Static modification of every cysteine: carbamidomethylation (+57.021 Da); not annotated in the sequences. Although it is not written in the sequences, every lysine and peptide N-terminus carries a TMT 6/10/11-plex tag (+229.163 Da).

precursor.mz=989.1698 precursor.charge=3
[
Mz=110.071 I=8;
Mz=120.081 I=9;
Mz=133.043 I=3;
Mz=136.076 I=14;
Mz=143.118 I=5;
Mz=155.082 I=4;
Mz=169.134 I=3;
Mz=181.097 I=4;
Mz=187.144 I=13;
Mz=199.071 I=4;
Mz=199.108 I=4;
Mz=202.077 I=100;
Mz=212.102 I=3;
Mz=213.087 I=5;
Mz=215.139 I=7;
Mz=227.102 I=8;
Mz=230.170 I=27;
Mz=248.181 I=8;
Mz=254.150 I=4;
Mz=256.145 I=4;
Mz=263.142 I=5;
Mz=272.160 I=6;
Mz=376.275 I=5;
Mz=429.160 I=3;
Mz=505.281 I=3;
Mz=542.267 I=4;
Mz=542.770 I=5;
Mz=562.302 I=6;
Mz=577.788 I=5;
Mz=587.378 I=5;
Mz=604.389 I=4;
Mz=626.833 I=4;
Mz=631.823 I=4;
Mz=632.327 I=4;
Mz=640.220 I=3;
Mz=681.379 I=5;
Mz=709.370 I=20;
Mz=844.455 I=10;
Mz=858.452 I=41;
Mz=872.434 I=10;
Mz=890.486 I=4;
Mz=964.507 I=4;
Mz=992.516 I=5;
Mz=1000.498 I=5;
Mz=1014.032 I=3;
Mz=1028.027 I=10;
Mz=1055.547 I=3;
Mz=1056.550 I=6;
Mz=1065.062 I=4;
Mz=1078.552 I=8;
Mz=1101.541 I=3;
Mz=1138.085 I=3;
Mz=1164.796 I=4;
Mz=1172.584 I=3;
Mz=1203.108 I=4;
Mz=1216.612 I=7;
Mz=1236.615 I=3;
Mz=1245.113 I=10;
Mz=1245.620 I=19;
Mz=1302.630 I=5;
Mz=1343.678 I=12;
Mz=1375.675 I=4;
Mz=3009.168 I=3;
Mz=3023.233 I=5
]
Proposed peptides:
#1 SSTGFYQTAEGKPNGATFEGITIM (prob. 99%)
Modified residues: only the fixed ones
Chemical formula: C126[13C]8H207N29[15N]2O42S
Error: -2.3 ppm
Bond coverage: 14 of 23
Order not fixed by the main ion series: S1-T3, E10-K12, P13-G15, F18-E19, I21-T22, I23-M24
Peaks accounted for:
immonium F 120.081
immonium Y 136.076
intact tag 230.170
internal-GIT-H2O 254.150
y_2 263.142
internal-GIT 272.160
b_3 505.281
b_4 562.302
a_5 681.379
b_5 709.370
b_12++ 858.452
b_6 872.434
b_15++ 992.516
b_7 1000.498
b_16++ 1028.027
b_17++ 1078.552
b_8 1101.541
b_9 1172.584
b_19++ 1216.612
b_20-NH3++ 1236.615
b_20++ 1245.113
b_20++ M+1 1245.620
b_22-NH3++ 1343.678

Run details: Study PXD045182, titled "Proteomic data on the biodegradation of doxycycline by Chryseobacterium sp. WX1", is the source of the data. Sample species: Chryseobacterium sp. P567. Recorded for this sample: strain: WX1; material: cells; time: 24 h; medium: doxycycline degradation medium. Protein digestion was performed with trypsin. Spectra were acquired by HCD fragmentation; the instrument was Orbitrap Exploris 480.